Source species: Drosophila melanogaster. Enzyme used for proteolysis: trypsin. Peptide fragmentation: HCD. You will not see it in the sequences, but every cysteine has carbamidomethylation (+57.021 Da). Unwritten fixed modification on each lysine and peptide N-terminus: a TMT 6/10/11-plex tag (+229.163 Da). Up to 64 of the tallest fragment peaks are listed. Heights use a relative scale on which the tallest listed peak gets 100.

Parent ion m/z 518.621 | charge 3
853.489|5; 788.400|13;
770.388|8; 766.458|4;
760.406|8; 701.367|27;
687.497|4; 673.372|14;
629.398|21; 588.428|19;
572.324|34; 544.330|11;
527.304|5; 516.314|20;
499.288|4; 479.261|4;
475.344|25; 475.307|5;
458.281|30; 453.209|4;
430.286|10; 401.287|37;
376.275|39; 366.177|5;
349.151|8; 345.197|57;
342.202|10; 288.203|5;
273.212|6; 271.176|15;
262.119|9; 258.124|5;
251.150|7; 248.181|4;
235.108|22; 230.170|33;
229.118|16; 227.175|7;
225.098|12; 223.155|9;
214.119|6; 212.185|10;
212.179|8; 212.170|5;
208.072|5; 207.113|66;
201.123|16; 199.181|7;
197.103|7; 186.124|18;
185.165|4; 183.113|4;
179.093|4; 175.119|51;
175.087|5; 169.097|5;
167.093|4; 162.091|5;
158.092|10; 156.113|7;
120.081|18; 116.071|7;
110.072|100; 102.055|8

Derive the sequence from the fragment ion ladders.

Precursor record: m/z 518.621 | charge 3+ | neutral mass 1552.841 Da.

Here is the y series, read from the C-terminus and starting from water plus a proton (19.018):
y1 175.119: +156.101 = R
y2 288.203: +113.084 = L/I
y3 401.287: +113.084 = L/I
y4 516.314: +115.027 = D
y5 629.398: +113.084 = L/I
y6 766.458: +137.060 = H
y7 853.489: +87.031 = S
From the last y ion to the whole peptide (MH+): 700.36 = an open gap

b fragments, read from the N-terminus, starting with one proton (1.007):
b1 345.197: +344.190 = D with the terminal +229.16
b2 458.281: +113.084 = L/I
b3 572.324: +114.043 = N
b4 701.367: +129.043 = E
b5 788.400: +87.033 = S

With a calculated mass of 1552.841 Da, DLNESHLDLLR is the matched peptide. The masses do not tell L from I, so that choice is not read from the ladders.

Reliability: near certain, 99%
Peak identities:
- 110.072: imm(H)
- 345.197: b1
- 175.119: y1
- 401.287: y3
- 572.324: b3
- 230.170: tag ion
- 458.281: b2
- 701.367: b4
- 629.398: y5
- 516.314: y4
- 201.123: internal-LD-28
- 229.118: internal-LD
- 271.176: y2-17
- 673.372: a4
- 788.400: b5
- 225.098: internal-SH
- 544.330: a3
- 158.092: y1-17
- 430.286: a2
- 342.202: internal-LDL
- 223.155: internal-HL-28
- 760.406: a5
- 102.055: imm(E)
- 770.388: b5-18
- 199.181: internal-LL-28
- 251.150: internal-HL
- 227.175: internal-LL
- 197.103: internal-SH-28
- 288.203: y2
- 853.489: y7
- 366.177: internal-HLD
- 499.288: y4-17
- 479.261: internal-HLDL
- 766.458: y6
- 453.209: internal-SHLD